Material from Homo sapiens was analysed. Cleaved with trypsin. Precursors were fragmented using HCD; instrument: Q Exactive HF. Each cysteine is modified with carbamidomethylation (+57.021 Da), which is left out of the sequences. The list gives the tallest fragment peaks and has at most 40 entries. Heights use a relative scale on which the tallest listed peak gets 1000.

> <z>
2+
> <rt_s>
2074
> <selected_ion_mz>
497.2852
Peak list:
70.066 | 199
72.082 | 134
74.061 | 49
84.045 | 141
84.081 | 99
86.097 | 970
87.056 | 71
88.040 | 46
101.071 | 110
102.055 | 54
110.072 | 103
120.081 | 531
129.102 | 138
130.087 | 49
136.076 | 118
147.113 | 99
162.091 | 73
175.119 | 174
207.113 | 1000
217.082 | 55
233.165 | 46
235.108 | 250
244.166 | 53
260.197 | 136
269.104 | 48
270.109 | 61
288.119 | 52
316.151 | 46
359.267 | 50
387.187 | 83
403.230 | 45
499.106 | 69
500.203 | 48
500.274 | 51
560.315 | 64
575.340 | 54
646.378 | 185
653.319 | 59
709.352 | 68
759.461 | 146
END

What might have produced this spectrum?
SFIASEVLK
ID confidence: 0.99
Other contenders: none

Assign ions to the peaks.
72.082 = imm. V, 84.045 = imm. E-H2O, 84.081 = imm. K-NH3, 86.097 = imm. L/I, 102.055 = imm. E, 120.081 = imm. F, 129.102 = y1-H2O, 130.087 = y1-NH3, 147.113 = y1, 207.113 = a2, 217.082 = int. SE, 235.108 = b2, 260.197 = y2, 270.109 = int. ASE-H2O, 288.119 = int. ASE, 316.151 = int. SEV, 359.267 = y3, 387.187 = int. ASEV, 575.340 = y5, 646.378 = y6, 759.461 = y7

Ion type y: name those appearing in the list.
y1, y2, y3, y5, y6 and y7.